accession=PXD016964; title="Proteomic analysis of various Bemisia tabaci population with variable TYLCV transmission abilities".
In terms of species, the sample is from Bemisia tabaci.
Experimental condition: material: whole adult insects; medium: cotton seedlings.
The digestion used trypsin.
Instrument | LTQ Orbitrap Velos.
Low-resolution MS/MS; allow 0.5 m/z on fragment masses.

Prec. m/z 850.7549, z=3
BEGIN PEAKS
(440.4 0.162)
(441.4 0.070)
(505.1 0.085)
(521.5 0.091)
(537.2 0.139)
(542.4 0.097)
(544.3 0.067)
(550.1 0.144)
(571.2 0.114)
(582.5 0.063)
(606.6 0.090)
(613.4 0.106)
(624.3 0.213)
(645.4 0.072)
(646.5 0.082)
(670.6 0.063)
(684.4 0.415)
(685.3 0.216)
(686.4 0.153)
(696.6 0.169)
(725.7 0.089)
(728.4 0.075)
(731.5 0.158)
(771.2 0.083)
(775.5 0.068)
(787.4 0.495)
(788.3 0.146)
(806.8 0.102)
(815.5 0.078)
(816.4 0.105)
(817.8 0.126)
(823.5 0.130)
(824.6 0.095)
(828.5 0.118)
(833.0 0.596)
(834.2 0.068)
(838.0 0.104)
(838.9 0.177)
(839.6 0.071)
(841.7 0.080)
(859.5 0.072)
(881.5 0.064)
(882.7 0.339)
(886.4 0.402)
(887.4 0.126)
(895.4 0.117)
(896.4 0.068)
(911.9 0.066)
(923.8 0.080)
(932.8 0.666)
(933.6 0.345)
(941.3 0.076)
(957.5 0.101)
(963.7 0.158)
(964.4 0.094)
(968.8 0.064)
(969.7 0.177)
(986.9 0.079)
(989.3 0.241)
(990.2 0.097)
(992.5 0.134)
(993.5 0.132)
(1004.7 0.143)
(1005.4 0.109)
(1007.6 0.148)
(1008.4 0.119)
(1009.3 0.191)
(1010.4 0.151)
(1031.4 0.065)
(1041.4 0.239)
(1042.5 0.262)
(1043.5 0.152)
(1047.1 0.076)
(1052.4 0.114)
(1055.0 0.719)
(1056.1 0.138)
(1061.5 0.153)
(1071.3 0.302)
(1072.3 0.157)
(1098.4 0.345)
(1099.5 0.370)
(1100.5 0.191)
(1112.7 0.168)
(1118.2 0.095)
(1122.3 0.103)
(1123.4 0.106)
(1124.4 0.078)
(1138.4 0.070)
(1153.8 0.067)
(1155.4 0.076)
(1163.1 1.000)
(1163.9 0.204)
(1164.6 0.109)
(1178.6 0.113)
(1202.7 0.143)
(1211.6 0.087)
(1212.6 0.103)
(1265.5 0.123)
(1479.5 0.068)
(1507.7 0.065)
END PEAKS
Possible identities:
  TTILLADMGDFSTINAVYSENFK (prob. 99%)
Mods: none | Precursor error: +2.7 ppm | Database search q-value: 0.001 | Taxon: Bemisia tabaci | Observed mass: 2549.243 Da | Order not fixed by the main ion series: T1-I3, T13-I14, E20-F22
Fragment assignments:
* 537.2 = y4
* 542.4 = b5
* 613.4 = b6
* 624.3 = y5
* 728.4 = b7
* 731.5 = b14-H2O++
* 787.4 = y6
* 788.3 = y6 M+1
* 817.8 = y14++
* 833.0 = b16++
* 859.5 = b8
* 882.7 = b17++
* 886.4 = y7
* 887.4 = y7 M+1
* 911.9 = y16++
* 957.5 = y8
* 969.7 = y17++
* 1005.4 = y18++
* 1007.6 = b19++
* 1031.4 = b10
* 1061.5 = y19++
* 1071.3 = y9
* 1118.2 = y20++
* 1178.6 = b11
* 1202.7 = b22++
* 1265.5 = b12
* 1479.5 = b14